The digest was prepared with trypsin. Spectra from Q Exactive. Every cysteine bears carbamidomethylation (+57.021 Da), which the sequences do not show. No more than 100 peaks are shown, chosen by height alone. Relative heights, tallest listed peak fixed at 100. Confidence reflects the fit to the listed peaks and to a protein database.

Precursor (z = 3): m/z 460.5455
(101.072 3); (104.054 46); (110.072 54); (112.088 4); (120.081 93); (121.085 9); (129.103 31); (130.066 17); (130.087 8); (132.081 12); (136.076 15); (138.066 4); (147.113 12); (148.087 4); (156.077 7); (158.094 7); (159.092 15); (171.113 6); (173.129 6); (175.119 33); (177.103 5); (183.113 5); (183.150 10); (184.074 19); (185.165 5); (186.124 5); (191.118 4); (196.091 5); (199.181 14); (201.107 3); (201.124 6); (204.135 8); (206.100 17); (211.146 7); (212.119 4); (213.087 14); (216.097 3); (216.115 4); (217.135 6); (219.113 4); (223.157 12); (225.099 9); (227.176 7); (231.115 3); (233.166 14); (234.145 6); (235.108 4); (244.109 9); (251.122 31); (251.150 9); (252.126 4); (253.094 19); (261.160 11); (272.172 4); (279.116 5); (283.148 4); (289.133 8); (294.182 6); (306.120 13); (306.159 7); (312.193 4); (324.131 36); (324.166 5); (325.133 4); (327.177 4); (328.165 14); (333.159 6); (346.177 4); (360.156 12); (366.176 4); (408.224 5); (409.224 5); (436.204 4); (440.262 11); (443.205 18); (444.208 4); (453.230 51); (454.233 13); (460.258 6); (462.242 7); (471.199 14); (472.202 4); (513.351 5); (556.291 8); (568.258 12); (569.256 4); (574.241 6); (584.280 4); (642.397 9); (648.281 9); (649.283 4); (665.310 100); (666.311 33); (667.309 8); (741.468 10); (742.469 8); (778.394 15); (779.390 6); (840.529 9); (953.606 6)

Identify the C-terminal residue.
R (arginine).

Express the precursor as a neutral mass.
Mass (neutral) 1378.615 Da, computed as (m/z − 1.00728) × 3.

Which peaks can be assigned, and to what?
175.12  y1 +R
306.16  y2 +M
453.23  y3 +F
568.26  y4 +D
665.31  y5 +P
333.16  y5²⁺
778.39  y6 +I
279.12  b2 +MF
158.09  y1-NH3
289.13  y2-NH3
436.20  y3-NH3
648.28  y5-NH3
251.12  a2
183.15  internal IP-CO
191.12  internal FA-CO
211.15  internal IP
213.09  internal PD
219.11  internal FA
223.16  internal HI-CO
225.10  internal DH-CO
251.15  internal HI
253.09  internal DH
324.13  internal ADH
360.16  internal PDF
366.18  internal DHI
471.20  internal FADH
104.05  imm. M
110.07  imm. H
112.09  imm. R-NH3
120.08  imm. F
121.09  imm. F+i
252.13  a2+i
325.13  internal ADH+i
454.23  y3+i
472.20  internal FADH+i
569.26  y4+i
649.28  y5-NH3+i
666.31  y5+i
667.31  y5+2i

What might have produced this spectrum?
MFADHIPDFMR (confidence 0.99)